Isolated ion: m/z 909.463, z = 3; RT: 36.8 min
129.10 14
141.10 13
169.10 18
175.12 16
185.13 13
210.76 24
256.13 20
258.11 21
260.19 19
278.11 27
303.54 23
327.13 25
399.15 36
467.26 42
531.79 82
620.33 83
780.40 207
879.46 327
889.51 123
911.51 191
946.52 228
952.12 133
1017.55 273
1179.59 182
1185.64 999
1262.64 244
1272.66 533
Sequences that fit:
* TVHSGNALVGTAAM[Oxidation]GASPAAGAVVSSADLK [strong, 90%]
Modifications: oxidation on M14
Chemical formula: C114H192N34O41S
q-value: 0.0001
Order not fixed by the main ion series: T1-L8, G10-A13, M14-A16, P18-A19, A22-V24, S25-D28, L29-K30
Ion assignments: 260.19: y2+; 620.33: y6+; 889.51: y9+; 946.52: y10+; 1017.55: y11+; 1185.64: y13+; 1272.66: y14+; 780.40: b8+; 879.46: b9+; 1179.59: b13+; 129.10: y1-H2O+; 1262.64: b14-CH4SO+; 141.10: internal PA-CO; 169.10: internal PA; 185.13: internal AL; 256.13: internal ASP; 467.26: internal PAAGAV

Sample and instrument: Organism of origin: Chlamydomonas reinhardtii. Recorded for this sample: material: cells, membrane-enriched pellet; treatment: control (UV-B blocked); time: 16 h; medium: High Salt Medium. The digesting enzyme was trypsin. Measured on Q Exactive HF.